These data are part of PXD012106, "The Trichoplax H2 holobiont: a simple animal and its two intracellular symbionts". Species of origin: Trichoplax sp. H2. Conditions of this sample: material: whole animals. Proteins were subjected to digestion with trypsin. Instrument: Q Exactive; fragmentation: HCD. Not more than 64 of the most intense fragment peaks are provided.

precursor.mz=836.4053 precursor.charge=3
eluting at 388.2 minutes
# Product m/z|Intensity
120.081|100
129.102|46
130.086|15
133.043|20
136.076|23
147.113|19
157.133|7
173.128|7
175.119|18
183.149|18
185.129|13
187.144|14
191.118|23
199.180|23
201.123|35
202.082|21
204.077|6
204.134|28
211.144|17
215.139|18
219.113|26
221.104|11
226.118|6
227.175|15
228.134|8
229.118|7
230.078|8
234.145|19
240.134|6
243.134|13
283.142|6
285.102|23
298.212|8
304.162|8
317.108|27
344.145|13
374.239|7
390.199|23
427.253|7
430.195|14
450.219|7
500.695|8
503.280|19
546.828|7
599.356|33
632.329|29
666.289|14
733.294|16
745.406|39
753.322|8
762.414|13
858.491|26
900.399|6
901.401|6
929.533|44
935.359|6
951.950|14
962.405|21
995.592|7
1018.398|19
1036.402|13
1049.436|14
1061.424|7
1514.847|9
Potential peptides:
1. M(ox)HPSYDTSTLSNDIAIIELNEK, very strong
Intensity explained: 38%
Cleavages seen: 11 of 21
Residues whose order the peaks leave open: M1-H2, P3-S8, L10-D13, N20-E21
Peaks accounted for: [(147.113, "y1+ +K"), (390.199, "y3+ +NE"), (503.280, "y4+ +L"), (632.329, "y5+ +E"), (745.406, "y6+ +I"), (858.491, "y7+ +I"), (929.533, "y8+ +A"), (285.102, "b2+ +M(ox)H"), (935.359, "b8+"), (1036.402, "b9+ +T"), (733.294, "b13++"), (129.102, "y1-H2O+"), (130.086, "y1-NH3+"), (221.104, "b2-CH4SO+"), (1018.398, "b9-H2O+"), (298.212, "int. IAI"), (317.108, "int. SND"), (427.253, "int. AIIE"), (430.195, "int. LSND"), (136.076, "imm Y")]